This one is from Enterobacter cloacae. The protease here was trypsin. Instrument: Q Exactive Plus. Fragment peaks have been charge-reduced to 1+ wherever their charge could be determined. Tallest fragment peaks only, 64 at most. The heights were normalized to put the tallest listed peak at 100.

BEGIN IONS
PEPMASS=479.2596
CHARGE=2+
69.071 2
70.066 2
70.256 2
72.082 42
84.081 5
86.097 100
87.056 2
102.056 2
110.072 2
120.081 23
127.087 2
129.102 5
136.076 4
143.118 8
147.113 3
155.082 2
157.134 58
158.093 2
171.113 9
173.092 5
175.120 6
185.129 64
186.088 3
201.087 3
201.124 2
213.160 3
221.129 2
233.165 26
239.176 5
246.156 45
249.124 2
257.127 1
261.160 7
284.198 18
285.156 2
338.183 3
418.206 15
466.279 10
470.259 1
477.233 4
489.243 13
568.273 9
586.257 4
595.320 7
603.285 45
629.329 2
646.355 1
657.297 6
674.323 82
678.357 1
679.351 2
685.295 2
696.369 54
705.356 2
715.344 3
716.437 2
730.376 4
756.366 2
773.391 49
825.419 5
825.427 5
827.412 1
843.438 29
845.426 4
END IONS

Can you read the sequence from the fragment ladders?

The 2+ precursor at m/z 479.2596 corresponds to a neutral mass of 956.505 Da.

Start at 19.018 (water plus a proton) and follow the y series from the C-terminus:
y1 175.120: +156.102 = R
y2 246.156: +71.036 = A
y4 418.206: +172.050 = a gap (could be D + G, in either order)
y5 489.243: +71.037 = A
y6 603.285: +114.042 = N
y7 674.323: +71.038 = A
y8 773.391: +99.068 = V
Subtract the last y ion from the whole peptide (MH+): 184.12 = a gap (could be A + L/I, in either order)

b ions: N-terminus first, starting mass one proton (1.007):
b2 185.129: +184.122 = a gap (could be A + L/I, in either order)
b3 284.198: +99.069 = V

These singly charged ions give only part of the sequence: <gap 184.122>VANA<gap 172.050>AR.

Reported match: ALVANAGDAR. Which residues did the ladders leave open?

- AL: calculated 184.121, observed 184.122
- GD: calculated 172.048, observed 172.050
The peptide's calculated mass is 956.504 Da.

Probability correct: 99%
Assigned peaks:
72.082	imm(V)
86.097	imm(L/I)
87.056	imm(N)
143.118	internal-VA-CO
157.134	a2
158.093	y1-NH3
171.113	internal-VA
175.120	y1
185.129	b2
186.088	internal-AN
213.160	internal-LV
246.156	y2
257.127	internal-ANA
284.198	b3
285.156	internal-VAN
418.206	y4
470.259	prec-H2O²⁺
489.243	y5
586.257	y6-NH3
603.285	y6
657.297	y7-NH3
674.323	y7
756.366	y8-NH3
773.391	y8